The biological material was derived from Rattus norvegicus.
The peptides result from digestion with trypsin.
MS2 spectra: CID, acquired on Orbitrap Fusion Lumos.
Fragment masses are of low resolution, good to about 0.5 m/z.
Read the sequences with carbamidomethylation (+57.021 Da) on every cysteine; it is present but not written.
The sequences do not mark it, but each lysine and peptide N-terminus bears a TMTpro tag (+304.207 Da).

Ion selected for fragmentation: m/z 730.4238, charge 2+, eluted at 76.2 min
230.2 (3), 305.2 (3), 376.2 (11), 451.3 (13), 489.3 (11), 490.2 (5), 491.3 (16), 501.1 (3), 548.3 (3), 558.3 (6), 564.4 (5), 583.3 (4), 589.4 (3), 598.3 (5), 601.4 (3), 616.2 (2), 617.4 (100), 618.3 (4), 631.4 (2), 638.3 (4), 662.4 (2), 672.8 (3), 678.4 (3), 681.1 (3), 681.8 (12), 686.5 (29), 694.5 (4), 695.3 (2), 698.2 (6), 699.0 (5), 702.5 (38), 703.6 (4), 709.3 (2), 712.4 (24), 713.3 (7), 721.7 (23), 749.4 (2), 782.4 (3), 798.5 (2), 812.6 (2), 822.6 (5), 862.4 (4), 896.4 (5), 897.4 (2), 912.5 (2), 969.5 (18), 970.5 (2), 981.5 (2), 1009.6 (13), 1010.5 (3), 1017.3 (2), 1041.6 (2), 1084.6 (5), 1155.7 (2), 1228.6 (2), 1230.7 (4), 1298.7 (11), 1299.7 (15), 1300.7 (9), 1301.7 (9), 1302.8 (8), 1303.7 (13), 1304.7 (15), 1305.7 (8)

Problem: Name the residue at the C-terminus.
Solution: Lysine (K).

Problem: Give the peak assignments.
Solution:
721.7: precursor-H2O++
969.5: y6
491.3: b2
451.3: y1
1009.6: b7
376.2: b1
1084.6: y7
822.6: y5
896.4: b6
564.4: y2
638.3: b3
1010.5: b7 13C
678.4: y3
782.4: b5
970.5: y6 13C
695.3: b4
981.5: a7
897.4: b6 13C

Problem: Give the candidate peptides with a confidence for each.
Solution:
#1 ADFGSNIK, confident, 99%

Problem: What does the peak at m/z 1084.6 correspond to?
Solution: m/z: 1084.6 | Ion: y7 | Description: the last 7 residues (DFGSNIK), charge 1+

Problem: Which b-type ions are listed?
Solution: b1, b2, b3, b4, b5, b6 and b7.

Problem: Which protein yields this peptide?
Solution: Remodeling and spacing factor 1 (Rsf1, D3ZGQ8), residues 355 to 362; it is shared, with other genes numbering 1.

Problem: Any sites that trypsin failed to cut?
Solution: Missed sites: 0.